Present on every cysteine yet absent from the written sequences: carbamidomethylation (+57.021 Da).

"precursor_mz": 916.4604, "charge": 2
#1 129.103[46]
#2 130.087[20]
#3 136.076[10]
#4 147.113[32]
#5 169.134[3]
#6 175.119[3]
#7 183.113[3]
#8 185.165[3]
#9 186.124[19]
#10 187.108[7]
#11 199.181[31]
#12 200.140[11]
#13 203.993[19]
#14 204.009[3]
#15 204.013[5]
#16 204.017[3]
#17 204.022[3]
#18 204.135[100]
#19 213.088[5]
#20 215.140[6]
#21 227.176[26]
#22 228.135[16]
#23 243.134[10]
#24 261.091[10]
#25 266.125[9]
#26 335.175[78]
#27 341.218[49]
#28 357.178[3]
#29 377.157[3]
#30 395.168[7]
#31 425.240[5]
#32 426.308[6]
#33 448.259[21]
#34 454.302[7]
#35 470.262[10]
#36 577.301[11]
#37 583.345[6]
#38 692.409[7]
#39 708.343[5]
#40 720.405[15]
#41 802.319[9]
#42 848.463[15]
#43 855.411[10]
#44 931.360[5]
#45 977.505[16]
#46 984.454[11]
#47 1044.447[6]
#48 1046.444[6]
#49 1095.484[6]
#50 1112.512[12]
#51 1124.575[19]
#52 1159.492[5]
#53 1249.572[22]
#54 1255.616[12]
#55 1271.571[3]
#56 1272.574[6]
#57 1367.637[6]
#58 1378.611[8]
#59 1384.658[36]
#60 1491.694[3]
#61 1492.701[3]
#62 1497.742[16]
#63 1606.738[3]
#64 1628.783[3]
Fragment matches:
* 147.113 = y1
* 204.135 = y2
* 335.175 = y3
* 448.259 = y4
* 577.301 = y5
* 708.343 = y6
* 855.411 = y7
* 984.454 = y8
* 1112.512 = y9
* 1249.572 = y10
* 1378.611 = y11
* 1491.694 = y12
* 227.176 = b2
* 341.218 = b3
* 454.302 = b4
* 583.345 = b5
* 720.405 = b6
* 848.463 = b7
* 977.505 = b8
* 1124.575 = b9
* 1255.616 = b10
* 1384.658 = b11
* 1497.742 = b12
* 1628.783 = b13
* 129.103 = y1-H2O
* 130.087 = y1-NH3
* 186.124 = y2-H2O
* 187.108 = y2-NH3
* 1095.484 = y9-NH3
* 1367.637 = b11-NH3
* 199.181 = a2
* 426.308 = a4
* 692.409 = a6
* 200.140 = internal-LN-CO
* 215.140 = internal-LE-CO
* 228.135 = internal-LN
* 243.134 = internal-LE
* 261.091 = internal-ME
* 266.125 = internal-HQ
* 357.178 = internal-NLE
* 377.157 = internal-EHQ-H2O
* 395.168 = internal-EHQ
* 470.262 = internal-LNLE
* 1492.701 = y12 M+1
Rank 1: LLNLEHQEFMEIMGK
Certainty: high
Mods: none; Formula: C81H130N20O24S2; Error: +3.0 ppm; Bond coverage: 13 of 14; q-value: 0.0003; Termini: one end was not made by the enzyme

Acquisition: Protein digestion was performed with trypsin. Mass spectrometer: Q Exactive.